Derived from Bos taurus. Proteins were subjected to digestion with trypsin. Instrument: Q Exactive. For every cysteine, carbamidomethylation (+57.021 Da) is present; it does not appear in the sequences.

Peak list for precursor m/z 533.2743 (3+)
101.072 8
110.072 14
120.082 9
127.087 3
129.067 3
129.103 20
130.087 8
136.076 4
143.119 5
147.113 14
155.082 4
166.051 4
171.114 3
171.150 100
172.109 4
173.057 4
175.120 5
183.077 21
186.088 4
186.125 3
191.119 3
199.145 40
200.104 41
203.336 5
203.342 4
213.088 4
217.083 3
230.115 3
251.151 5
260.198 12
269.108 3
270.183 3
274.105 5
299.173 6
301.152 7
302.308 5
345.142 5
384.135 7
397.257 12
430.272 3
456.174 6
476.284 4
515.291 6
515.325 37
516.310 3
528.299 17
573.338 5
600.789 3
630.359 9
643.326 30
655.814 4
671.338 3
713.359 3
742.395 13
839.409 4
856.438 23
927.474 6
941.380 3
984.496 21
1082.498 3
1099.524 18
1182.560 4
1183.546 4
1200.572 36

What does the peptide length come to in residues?
Residues: 15.

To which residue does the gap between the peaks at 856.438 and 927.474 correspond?
Here the gap is 71.036, a match for alanine (A) with its residue mass of 71.037.

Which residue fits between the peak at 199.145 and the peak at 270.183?
Gap 71.038: alanine (A), residue mass 71.037.

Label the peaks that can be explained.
{"y1": 147.113, "y2": 260.198, "y3": 397.257, "y4": 528.299, "y5": 643.326, "y6": 742.395, "y7": 856.438, "y8": 927.474, "y9": 984.496, "y10": 1099.524, "y11": 1200.572, "y11++": 600.789, "b2": 199.145, "b3": 270.183, "b7": 671.338, "y1-H2O": 129.103, "y1-NH3": 130.087, "y7-NH3": 839.409, "y10-NH3": 1082.498, "y11-H2O": 1182.560, "y12-H2O++": 655.814, "b12-H2O": 1183.546, "a2": 171.150, "internal GA": 129.067, "internal VA-CO": 143.119, "internal VA": 171.114, "internal AQ-CO": 172.109, "internal DG": 173.057, "internal AN": 186.088, "internal AQ": 200.104, "internal TD": 217.083, "internal QT": 230.115, "internal HL": 251.151, "internal MH": 269.108, "internal TDG": 274.105, "internal VAQ": 299.173, "internal AQT": 301.152, "internal QTD": 345.142, "internal DMH": 384.135, "imm(Q)": 101.072, "imm(H)": 110.072}

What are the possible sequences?
VVAQTDGANVDMHLK, probability 0.99

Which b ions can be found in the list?
b2, b3 and b7.